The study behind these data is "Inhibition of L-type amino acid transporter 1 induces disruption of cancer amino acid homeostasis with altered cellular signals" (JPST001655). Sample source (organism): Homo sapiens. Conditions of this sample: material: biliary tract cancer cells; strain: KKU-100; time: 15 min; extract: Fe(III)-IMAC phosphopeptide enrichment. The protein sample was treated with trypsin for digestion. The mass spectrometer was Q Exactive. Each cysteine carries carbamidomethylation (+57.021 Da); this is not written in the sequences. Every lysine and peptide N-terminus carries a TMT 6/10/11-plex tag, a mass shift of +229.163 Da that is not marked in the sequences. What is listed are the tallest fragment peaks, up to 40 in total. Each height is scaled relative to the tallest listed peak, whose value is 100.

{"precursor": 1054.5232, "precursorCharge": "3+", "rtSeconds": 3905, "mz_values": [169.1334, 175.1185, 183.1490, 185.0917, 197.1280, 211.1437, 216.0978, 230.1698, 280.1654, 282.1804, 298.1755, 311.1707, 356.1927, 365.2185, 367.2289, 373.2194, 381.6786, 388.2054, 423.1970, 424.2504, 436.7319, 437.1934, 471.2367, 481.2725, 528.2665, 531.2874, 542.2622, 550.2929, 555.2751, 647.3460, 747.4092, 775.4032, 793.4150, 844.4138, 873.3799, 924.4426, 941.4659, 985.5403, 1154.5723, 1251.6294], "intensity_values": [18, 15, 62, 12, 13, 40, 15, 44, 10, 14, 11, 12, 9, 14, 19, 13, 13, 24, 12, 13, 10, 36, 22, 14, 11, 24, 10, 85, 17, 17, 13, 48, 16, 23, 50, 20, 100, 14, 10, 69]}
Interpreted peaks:
int. PV-CO: 169.1334
y1: 175.1185
int. PL-CO: 183.1490
int. PS: 185.0917
int. PV: 197.1280
int. PL: 211.1437
int. SQ: 216.0978
cleaved tag: 230.1698
int. PLS-H2O: 280.1654
int. PLA: 282.1804
int. PLS: 298.1755
int. PVN: 311.1707
y3-NH3: 356.1927
b1: 367.2289
y3: 373.2194
b6-H3PO4^2+: 388.2054
b2: 424.2504
b7-H3PO4^2+: 436.7319
b6^2+: 437.1934
y9^2+: 471.2367
b3: 481.2725
y5: 531.2874
b8^2+: 542.2622
b4-H3PO4: 550.2929
int. PLSQE: 555.2751
b5-H3PO4: 647.3460
b6-H3PO4: 775.4032
y8: 844.4138
b6: 873.3799
y9-NH3: 924.4426
y9: 941.4659
b8-H3PO4: 985.5403
y12: 1251.6294
Putative peptide: HGGS(+79.97)PQPLATTPLSQEPVNPPSEASPTR (firm, 99%)
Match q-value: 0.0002; Protein: Serine/arginine repetitive matrix protein 2 (SRRM2, Q9UQ35); Location: 374-401; Order not fixed by the main ion series: S4-Q6, P7-L8, A9-E16, P17-N19, P21-E23, A24-S25, P26-T27